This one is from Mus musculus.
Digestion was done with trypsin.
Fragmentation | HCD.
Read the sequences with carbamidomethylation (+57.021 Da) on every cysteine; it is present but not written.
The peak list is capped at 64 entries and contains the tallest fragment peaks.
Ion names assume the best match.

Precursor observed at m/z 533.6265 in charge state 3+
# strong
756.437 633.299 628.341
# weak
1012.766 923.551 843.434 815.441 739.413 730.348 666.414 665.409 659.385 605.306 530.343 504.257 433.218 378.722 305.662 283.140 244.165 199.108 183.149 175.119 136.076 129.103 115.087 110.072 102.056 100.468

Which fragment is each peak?
102.056	imm. E
129.103	y1-H2O
378.722	y6++
433.218	b3
504.257	b4
530.343	y4
605.306	a5
633.299	b5
659.385	y5
730.348	b6
739.413	y6-NH3
756.437	y6
815.441	a7
843.434	b7

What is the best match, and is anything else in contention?
RFEAEPLPENIRK
P(correct): 0.99

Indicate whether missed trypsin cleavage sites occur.
Cleavage was missed after R1 and R12, for a total of 2.